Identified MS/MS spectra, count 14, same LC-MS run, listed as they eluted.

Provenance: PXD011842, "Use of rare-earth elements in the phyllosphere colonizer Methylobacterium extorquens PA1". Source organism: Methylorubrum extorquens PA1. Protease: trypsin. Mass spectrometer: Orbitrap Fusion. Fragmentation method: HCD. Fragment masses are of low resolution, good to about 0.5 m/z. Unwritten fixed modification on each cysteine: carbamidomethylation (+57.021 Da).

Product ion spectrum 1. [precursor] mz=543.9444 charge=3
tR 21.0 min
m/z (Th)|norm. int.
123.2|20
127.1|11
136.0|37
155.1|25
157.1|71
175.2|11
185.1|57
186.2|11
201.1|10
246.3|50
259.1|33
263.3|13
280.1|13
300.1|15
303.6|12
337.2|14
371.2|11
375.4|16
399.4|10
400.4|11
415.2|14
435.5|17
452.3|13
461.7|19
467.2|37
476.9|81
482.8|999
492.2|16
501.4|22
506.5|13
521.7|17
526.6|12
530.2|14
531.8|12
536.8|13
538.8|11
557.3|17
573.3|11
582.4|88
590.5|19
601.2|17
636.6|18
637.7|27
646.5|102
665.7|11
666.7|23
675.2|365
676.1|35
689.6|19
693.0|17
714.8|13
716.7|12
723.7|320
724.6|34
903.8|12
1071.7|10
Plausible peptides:
- LAPGQTETVRSDEAR [0.99]
Calculated monoisotopic mass: 1628.8118 Da | Precursor error: -0.3 ppm | Protein match: GTPase HflX (hflX, A0A2N9AQC5) | Position in protein: 42-56 | Neutral mass: 1628.811 Da
Marked peaks:
482.8	y13+++
675.2	y12++
723.7	y13++
646.5	y11++
582.4	y10++
476.9	y13-H2O+++
185.1	b2
246.3	y2

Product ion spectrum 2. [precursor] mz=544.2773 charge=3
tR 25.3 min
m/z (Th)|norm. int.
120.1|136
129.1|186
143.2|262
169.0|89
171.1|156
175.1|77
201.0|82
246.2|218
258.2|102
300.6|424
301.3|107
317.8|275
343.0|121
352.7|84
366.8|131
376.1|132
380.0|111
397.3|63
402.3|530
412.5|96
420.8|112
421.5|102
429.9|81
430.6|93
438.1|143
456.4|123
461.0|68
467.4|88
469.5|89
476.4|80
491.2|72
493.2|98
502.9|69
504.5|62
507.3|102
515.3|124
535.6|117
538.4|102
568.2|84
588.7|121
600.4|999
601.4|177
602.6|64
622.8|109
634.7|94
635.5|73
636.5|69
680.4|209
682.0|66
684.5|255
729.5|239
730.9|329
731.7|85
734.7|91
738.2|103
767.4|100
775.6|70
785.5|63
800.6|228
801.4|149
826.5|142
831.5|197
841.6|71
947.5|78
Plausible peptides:
- VAGKEQAFAEPQEAR [0.99]
Calculated monoisotopic mass: 1629.8111 Da | Precursor error: -0.6 ppm | Neutral mass: 1629.810 Da
Marked peaks:
600.4	y5
300.6	y5++
730.9	y13++
143.2	a2
684.5	b7
729.5	y6
800.6	y7
246.2	y2
831.5	b8
601.4	y5 iso1
801.4	y7 iso1
120.1	immonium F
343.0	b7++
947.5	y8
175.1	y1

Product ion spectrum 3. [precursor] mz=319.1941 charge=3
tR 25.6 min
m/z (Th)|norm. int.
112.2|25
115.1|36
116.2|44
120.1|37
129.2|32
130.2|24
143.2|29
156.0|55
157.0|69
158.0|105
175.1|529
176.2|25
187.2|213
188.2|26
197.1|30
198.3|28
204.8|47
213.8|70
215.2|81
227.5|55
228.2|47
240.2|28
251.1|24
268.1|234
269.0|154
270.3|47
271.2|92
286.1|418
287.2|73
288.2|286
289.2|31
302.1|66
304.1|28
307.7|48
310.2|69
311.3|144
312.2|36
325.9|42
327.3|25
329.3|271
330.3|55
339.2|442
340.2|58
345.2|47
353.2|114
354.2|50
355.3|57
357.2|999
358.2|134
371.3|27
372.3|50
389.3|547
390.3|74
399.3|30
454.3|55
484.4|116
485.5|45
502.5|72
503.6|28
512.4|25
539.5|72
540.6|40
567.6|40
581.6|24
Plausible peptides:
- ERAPLTLR [0.99]
Calculated monoisotopic mass: 954.5611 Da | Precursor error: -0.6 ppm | Neutral mass: 954.560 Da
Marked peaks:
357.2	b3
389.3	y3
175.1	y1
339.2	b3-H2O
286.1	b2
288.2	y2
329.3	a3
268.1	b2-H2O
358.2	b3 iso1
484.4	y4-H2O
271.2	y2-NH3
390.3	y3 iso1
454.3	b4
485.5	y4-H2O iso1
371.3	y3-H2O

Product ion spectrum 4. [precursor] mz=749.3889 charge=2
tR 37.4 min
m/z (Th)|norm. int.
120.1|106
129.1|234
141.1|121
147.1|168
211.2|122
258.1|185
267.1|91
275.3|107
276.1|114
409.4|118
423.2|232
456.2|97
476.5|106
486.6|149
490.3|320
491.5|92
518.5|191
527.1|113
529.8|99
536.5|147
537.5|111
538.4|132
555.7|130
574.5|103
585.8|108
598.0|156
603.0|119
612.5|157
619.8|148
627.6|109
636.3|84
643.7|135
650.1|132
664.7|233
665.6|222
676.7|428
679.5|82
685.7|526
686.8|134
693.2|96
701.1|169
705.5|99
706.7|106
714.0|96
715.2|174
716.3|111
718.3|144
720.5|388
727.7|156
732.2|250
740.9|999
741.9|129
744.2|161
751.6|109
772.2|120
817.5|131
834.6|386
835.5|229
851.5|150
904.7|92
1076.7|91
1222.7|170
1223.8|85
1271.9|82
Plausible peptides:
- ARFDQTDKLFEK [0.99]
Calculated monoisotopic mass: 1496.7623 Da | Precursor error: +0.6 ppm | Neutral mass: 1496.763 Da
Marked peaks:
676.7	b11++
834.6	b7
490.3	b4
129.1	y1-H2O
664.7	y5
423.2	y3
835.5	b7 iso1
1222.7	b10
147.1	y1
536.5	y4
817.5	b7-NH3
211.2	b2-NH3
276.1	y2
120.1	immonium F
714.0	y11++
491.5	b4 iso1
1223.8	b10 iso1

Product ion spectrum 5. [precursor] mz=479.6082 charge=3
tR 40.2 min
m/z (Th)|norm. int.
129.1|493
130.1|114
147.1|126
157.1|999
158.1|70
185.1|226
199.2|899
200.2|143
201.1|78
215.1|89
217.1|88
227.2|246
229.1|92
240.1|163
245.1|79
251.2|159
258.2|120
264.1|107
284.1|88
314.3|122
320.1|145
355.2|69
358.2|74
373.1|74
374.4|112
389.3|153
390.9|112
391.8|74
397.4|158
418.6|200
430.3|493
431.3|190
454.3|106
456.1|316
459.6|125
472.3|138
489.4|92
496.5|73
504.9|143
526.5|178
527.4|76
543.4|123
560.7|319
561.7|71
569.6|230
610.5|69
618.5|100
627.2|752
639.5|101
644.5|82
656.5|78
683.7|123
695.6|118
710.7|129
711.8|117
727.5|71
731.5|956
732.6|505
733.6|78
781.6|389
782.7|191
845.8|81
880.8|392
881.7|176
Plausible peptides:
- ALDEKVAALHLEK [0.99]
Calculated monoisotopic mass: 1435.8035 Da | Precursor error: -0.5 ppm | Protein match: Adenosylhomocysteinase (ahcY, A9VYP7) | Position in protein: 425-437 | Neutral mass: 1435.803 Da
Marked peaks:
627.2	y11++
880.8	y8
781.6	y7
456.1	y12+++ or b9++
569.6	y10++
185.1	b2
418.6	y11+++
782.7	y7 iso1
526.5	y4
881.7	y8 iso1
389.3	y3
504.9	y9++
710.7	y6
147.1	y1
683.7	y12++
258.2	y2-H2O
264.1	y4++
639.5	y5
656.5	b6
527.4	y4 iso1
727.5	b7

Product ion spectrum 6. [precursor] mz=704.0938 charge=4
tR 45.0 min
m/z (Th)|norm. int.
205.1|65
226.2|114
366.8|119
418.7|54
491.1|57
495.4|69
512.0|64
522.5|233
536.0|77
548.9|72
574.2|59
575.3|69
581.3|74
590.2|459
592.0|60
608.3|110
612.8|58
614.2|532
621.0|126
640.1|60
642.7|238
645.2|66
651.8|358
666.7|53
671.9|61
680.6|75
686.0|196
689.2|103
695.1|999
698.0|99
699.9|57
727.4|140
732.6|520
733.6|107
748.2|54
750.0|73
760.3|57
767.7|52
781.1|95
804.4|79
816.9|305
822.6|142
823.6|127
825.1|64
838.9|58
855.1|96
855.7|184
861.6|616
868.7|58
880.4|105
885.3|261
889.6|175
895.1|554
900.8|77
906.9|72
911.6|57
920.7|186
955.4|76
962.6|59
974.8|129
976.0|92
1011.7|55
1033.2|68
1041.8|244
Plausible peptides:
- MTDETTRPTTREPDHAIEPIFAER [0.99]
Calculated monoisotopic mass: 2812.3450 Da | Precursor error: +0.4 ppm | Neutral mass: 2812.346 Da
Marked peaks:
695.1	b18+++
861.6	y7
895.1	y23+++
614.2	b16+++
732.6	y6
651.8	b17+++
816.9	b14++
885.3	b15++
1041.8	b18++
522.5	y4
920.7	b16++
727.4	b19+++
974.8	y8
366.8	y6++
733.6	y6 iso1
698.0	y12++
592.0	y10++

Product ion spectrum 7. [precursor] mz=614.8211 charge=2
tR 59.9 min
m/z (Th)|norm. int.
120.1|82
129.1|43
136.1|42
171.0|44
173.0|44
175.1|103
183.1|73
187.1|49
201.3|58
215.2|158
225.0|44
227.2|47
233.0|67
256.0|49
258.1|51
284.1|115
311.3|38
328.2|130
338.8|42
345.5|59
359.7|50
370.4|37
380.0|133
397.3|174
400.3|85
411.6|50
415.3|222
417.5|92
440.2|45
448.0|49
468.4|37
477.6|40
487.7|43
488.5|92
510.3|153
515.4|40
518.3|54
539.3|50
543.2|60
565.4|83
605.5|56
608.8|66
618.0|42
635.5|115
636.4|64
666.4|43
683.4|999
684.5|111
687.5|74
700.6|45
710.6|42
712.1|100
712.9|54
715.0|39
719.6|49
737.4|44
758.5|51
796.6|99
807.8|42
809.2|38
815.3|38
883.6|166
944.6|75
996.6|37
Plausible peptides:
- MTISLPGEPGAR [0.99]
Calculated monoisotopic mass: 1227.6282 Da | Precursor error: -0.4 ppm | Protein match: Cellulose biosynthesis protein BcsN (TK0001_4695, A0A2N9AVL6) | Position in protein: 185-196 | Neutral mass: 1227.628 Da
Marked peaks:
683.4	y7
415.3	b4-H2O
883.6	y9
215.2	b2-H2O
328.2	b3-H2O
684.5	y7 iso1
175.1	y1
796.6	y8
400.3	y4
233.0	b2
518.3	a5
666.4	y7-NH3
996.6	y10

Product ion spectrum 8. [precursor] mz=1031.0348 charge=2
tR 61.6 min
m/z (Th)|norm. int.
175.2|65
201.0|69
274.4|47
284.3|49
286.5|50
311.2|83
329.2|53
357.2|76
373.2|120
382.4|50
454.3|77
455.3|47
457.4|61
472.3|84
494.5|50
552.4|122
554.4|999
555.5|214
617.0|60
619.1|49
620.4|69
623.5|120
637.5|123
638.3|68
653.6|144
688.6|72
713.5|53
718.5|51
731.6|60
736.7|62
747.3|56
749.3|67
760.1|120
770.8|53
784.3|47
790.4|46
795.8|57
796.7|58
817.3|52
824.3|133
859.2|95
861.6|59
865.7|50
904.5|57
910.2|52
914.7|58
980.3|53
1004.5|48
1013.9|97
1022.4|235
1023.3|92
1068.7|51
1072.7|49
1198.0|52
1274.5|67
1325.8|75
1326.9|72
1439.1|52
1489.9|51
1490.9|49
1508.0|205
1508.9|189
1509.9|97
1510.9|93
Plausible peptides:
- ETALHAIEQTQWVPPQGR [0.98]
Calculated monoisotopic mass: 2060.0439 Da | Precursor error: +5.4 ppm | Protein match: Isoleucine--tRNA ligase (ileS, B7L2F7) | Position in protein: 476-493 | Neutral mass: 2060.055 Da
Marked peaks:
554.4	y5
1022.4	prec-H2O++
555.5	y5 iso1
1508.0	b13
1508.9	b13 iso1
653.6	y6
824.3	y14++
552.4	b5
623.5	b6
1509.9	y13
1510.9	y13 iso1
1325.8	y11
1326.9	y11 iso1
175.2	y1
736.7	b7
457.4	y4
1068.7	y9
1489.9	b13-H2O
718.5	b7-H2O
865.7	b8
284.3	b3-H2O
274.4	a3

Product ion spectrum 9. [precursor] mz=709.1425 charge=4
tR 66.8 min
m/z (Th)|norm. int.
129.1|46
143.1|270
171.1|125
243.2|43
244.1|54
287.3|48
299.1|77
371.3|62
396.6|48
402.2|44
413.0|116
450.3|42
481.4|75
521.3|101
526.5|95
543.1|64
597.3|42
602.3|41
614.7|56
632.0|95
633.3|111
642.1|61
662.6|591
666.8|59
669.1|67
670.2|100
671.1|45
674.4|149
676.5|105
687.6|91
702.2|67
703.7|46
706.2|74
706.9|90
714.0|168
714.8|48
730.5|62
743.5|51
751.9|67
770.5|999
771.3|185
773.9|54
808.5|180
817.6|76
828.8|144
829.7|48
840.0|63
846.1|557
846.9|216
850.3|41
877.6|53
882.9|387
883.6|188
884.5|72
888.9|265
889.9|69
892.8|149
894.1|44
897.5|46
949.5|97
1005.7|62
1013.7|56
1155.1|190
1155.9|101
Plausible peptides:
- AVQNIGLLQLKDEEASRGSPVSGLPVR [0.90]
Calculated monoisotopic mass: 2832.5458 Da | Precursor error: -1.7 ppm | Protein match: Histidine kinase (KEC54_05010, A0AAX3WL86) | Position in protein: 401-427 | Neutral mass: 2832.541 Da
Marked peaks:
770.5	y22+++ or y15++
846.1	y24+++
143.1	a2
888.9	y25+++
1155.1	y22++
883.6	y17-H2O++
892.8	y17++
828.8	y16++
171.1	b2
413.0	y8++ or b4
949.5	y18++
299.1	b3
1005.7	b19++
371.3	y3

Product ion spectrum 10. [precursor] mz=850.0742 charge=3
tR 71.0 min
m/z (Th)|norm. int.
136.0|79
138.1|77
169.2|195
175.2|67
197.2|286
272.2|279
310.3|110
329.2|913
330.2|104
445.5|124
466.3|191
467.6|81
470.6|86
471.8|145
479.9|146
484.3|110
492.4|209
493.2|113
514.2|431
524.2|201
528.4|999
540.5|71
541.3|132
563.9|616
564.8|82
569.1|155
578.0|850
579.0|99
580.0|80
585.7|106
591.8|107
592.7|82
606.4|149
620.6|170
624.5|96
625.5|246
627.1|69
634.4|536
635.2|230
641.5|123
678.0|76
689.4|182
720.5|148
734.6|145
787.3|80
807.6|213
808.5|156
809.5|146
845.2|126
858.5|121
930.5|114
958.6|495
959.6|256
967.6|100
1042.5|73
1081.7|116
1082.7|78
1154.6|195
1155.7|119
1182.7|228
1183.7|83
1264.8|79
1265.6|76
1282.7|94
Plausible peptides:
- AWHETYGLPVLVTNCSNNYGPR [0.99]
Calculated monoisotopic mass: 2547.1965 Da | Precursor error: +1.7 ppm | Neutral mass: 2547.201 Da
Marked peaks:
528.4	b9++
329.2	y3
578.0	b10++
634.4	b11++
958.6	b8
272.2	y2
959.6	b8 iso1
625.5	b5 or b11-H2O++
1182.7	y10
807.6	y7
492.4	y4
1154.6	b10
606.4	y5
720.5	y6
479.9	b8++
734.6	b13++
641.5	y11++
1155.7	b10 iso1
1081.7	y9
967.6	y8
1183.7	y10 iso1
1264.8	y11-NH3
1082.7	y9 iso1
1265.6	y11-NH3 iso1
175.2	y1

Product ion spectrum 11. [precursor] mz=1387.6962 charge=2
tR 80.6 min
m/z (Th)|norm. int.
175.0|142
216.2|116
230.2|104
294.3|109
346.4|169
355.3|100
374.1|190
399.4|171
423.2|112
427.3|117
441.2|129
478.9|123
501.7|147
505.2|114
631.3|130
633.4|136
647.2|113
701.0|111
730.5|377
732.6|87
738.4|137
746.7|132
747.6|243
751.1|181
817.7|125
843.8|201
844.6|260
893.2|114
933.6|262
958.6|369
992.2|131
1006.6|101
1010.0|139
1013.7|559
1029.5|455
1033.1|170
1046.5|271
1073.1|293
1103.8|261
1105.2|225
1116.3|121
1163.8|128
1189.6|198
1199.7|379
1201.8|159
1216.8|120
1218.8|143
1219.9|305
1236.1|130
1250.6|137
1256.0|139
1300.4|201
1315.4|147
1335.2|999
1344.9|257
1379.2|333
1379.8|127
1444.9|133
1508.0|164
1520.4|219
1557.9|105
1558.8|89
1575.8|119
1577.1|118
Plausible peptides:
- SAASKADVIFLDLEDAVAPDDKEQAR [0.99]
Calculated monoisotopic mass: 2773.3770 Da | Precursor error: +0.3 ppm | Protein match: CoA ester lyase (mclA, P71503) | Position in protein: 31-56 | Neutral mass: 2773.378 Da
Marked peaks:
1335.2	y25-H2O++
1029.5	y9
1199.7	y11
730.5	b8
958.6	y8
1103.8	b11
1218.8	b12
631.3	b7 or y5
1575.8	b15
427.3	b5-H2O
893.2	y16++
1557.9	b15-H2O
230.2	b3

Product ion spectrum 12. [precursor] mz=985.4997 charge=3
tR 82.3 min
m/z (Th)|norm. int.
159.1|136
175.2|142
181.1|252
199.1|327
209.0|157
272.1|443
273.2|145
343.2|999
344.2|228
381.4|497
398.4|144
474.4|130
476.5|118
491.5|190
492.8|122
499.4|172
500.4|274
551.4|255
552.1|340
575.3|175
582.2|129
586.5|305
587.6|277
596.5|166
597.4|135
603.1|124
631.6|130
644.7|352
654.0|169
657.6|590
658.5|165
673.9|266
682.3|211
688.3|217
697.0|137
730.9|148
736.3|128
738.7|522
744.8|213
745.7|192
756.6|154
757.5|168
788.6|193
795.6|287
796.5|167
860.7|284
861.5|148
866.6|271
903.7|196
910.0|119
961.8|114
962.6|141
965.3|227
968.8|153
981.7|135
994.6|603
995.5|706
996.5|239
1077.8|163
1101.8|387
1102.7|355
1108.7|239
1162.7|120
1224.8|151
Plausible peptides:
- HAPDNFIAQPTLSLSTCPTFVASGVAPR [0.99]
Calculated monoisotopic mass: 2953.4756 Da | Precursor error: +0.6 ppm | Protein match: Circularly permuted type 2 ATP-grasp protein (BK022_10335, A0A1S1P613) | Position in protein: 402-429 | Neutral mass: 2953.477 Da
Marked peaks:
343.2	y3
994.6	b9
657.6	y7
272.1	y2
1101.8	y11
586.5	y6
795.6	b7
866.6	b8
551.4	y11++
682.3	b6 or y13++
903.7	y9
499.4	y5
796.5	b7 iso1
658.5	y7 iso1
756.6	y8
398.4	b7++
175.2	y1
697.0	b13++
631.6	y12++

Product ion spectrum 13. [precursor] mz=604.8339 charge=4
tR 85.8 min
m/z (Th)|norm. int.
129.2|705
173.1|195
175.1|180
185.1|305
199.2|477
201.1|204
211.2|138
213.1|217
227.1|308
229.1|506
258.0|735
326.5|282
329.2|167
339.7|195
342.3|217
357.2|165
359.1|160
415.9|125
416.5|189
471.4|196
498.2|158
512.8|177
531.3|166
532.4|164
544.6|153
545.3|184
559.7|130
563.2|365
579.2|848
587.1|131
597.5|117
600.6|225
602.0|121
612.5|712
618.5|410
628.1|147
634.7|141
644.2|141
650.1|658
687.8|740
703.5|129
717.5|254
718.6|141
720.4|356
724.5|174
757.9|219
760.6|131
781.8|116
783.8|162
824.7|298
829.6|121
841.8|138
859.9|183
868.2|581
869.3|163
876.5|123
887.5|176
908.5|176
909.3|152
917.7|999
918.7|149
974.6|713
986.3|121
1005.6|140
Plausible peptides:
- GAEVIIVSSDKDLMQLVSDKIR [0.99]
Calculated monoisotopic mass: 2415.3043 Da | Precursor error: +0.9 ppm | Protein match: DNA polymerase I (polA, A0A1S1P3R8) | Position in protein: 149-170 | Neutral mass: 2415.306 Da
Marked peaks:
917.7	y16++
579.2	y15+++
687.8	y18+++
258.0	b3
129.2	b2
650.1	y17+++
868.2	y15++
618.5	y5
824.7	y14++
717.5	y6
416.5	y3
175.1	y1
531.3	y4
357.2	b4
718.6	y6 iso1
415.9	y7++
602.0	y10++

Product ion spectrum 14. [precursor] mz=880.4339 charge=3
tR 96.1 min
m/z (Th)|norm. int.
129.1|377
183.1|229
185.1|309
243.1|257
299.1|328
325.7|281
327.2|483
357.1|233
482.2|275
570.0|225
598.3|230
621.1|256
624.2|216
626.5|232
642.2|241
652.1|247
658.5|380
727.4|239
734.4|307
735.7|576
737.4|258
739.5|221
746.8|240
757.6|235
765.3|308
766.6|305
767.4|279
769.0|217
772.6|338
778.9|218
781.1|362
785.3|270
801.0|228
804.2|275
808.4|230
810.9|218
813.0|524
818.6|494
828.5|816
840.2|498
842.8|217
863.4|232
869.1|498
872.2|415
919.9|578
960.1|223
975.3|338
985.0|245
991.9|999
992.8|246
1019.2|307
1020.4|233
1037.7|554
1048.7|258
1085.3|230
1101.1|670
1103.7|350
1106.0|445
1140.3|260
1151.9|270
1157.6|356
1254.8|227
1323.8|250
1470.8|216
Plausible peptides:
- ADDKNNPMQGVFGDIGQLEHALAAK [0.90]
Calculated monoisotopic mass: 2638.2809 Da | Precursor error: -0.4 ppm | Protein match: DNA-directed RNA polymerase subunit beta' (rpoC, A9W8N9) | Position in protein: 528-552 | Neutral mass: 2638.280 Da
Marked peaks:
991.9	y19++
735.7	y14++
1037.7	y10
818.6	y23+++
1106.0	y21++
658.5	b6
129.1	y1-H2O
785.3	y15++
737.4	b7-H2O or y21+++
1048.7	y20++
746.8	b21+++
1020.4	y10-NH3
808.4	b23+++
739.5	y7